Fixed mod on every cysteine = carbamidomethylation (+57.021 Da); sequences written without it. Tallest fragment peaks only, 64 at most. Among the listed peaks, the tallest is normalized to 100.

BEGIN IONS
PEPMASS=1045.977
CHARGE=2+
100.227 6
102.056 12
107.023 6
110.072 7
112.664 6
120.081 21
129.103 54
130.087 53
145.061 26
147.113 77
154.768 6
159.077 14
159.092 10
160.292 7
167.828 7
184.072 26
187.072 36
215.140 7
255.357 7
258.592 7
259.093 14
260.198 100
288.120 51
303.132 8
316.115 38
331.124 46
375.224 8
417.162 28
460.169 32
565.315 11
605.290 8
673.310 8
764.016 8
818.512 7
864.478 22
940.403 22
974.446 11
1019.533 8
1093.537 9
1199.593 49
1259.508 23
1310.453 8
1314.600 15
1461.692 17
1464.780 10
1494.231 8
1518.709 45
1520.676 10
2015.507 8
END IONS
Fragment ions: immonium E 102.06; immonium F 120.08; y1-H2O 129.10; y1-NH3 130.09; b1 145.06; y1 147.11; int. GE-CO 159.08; immonium W 159.09; b2-H2O 184.07; int. GE 187.07; int. EE 259.09; y2 260.20; a3 303.13; int. GEE 316.12; b3 331.12; y3 375.22; b4 460.17; y6 864.48; y9 1199.59; y10 1314.60; y11 1461.69; y12 1518.71
Matches:
1. (carb)-TGEELGFDYGDRFWDIK, strong
Modifications: carbamylation on the N-terminus
Share of listed intensity explained: 70%
Cleavages seen: 11 of 16
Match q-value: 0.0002
From protein: Histone-lysine N-methyltransferase EHMT2 (EHMT2, Q96KQ7)
Species: Homo sapiens
Measured neutral mass: 2089.939 Da
Residues the ladder does not order: G2-E3, Y9-D11, R12-W14

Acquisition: Material from Homo sapiens was analysed. Recorded for this sample: strain: MCF7; material: whole cell lysate; extract: affinity pull-down on immobilised UNC0965 (biotinylated UNC0638). The digesting enzyme was trypsin. The instrument used was Q Exactive. Fragment m/z values are singly charged equivalents where a charge could be assigned, and as recorded otherwise.